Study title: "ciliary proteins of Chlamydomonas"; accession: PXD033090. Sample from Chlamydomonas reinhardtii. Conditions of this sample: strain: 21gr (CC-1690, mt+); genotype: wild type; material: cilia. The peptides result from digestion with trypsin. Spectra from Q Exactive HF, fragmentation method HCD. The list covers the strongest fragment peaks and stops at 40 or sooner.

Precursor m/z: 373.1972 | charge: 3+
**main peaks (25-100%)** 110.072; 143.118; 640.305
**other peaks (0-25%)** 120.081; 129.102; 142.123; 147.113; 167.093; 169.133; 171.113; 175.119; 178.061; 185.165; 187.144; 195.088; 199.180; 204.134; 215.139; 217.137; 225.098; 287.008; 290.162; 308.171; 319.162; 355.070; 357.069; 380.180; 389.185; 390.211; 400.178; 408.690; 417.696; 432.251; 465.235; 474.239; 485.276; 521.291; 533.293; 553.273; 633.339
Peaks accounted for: 175.119 (y1 +R); 390.211 (y4 +GAS); 553.273 (y5 +Y); 640.305 (y6 +S); 389.185 (y7^2 +H); 417.696 (y8^2 +G); 474.239 (y9^2 +L); 171.113 (b2 +AV); 380.180 (y7-H2O^2); 408.690 (y8-H2O^2); 465.235 (y9-H2O^2); 143.118 (a2); 167.093 (int GH-CO); 195.088 (int GH); 225.098 (int HS); 308.171 (int LGH); 110.072 (imm. H)
Sequence: AVLGHSYGASR
P(correct): 99%
Modifications: none | Mass error: +1.9 ppm | Explained intensity: 67% | Order not shown by the fragments: A1-V2, G8-S10